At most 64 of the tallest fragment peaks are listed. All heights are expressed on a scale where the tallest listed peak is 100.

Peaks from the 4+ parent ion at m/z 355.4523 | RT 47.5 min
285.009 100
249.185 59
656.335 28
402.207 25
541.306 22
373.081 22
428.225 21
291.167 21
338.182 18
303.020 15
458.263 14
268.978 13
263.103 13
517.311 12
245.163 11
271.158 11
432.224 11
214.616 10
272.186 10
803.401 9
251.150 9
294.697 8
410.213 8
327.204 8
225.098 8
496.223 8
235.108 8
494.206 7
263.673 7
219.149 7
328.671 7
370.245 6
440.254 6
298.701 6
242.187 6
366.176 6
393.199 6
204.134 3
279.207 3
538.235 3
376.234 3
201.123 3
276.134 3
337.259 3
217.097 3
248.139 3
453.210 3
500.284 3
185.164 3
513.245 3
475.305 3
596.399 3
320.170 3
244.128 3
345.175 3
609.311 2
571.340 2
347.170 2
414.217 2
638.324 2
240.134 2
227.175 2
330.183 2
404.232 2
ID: LKQFVFDLHSGK
Confidence: firm, 99%
Formula: C67H103N17O17; Precursor mass error: +5.8 ppm; Share of listed intensity explained: 37%; Protein: Endoplasmic reticulum resident protein 44 (ERP44, Q9BS26); Location: 344-355; Neutral mass: 1417.780 Da; Order not fixed by the main ion series: L1-K2, G11-K12
What each peak is: y2 204.134 | y4 2+ 214.616 | b2 242.187 | y5 2+ 271.158 | y3 291.167 | int(LHS-H2O) 320.170 | y6 2+ 328.671 | int(LHS) 338.182 | int(DLH) 366.176 | b3 370.245 | y10 3+ 393.199 | y7 2+ 402.207 | int(KQF) 404.232 | y4-H2O 410.213 | y4 428.225 | int(DLHS) 453.210 | b4-NH3 500.284 | int(FDLH) 513.245 | b4 517.311 | y5 541.306 | y6-H2O 638.324 | y6 656.335 | y7 803.401

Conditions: Species: Homo sapiens. Exosomes/extracellular vesicles isolated from AML blast culture supernatants; proteins digested and analysed by LC-MS/MS on a Q Exactive. The proteins had been digested by trypsin. Ions fragmented via HCD.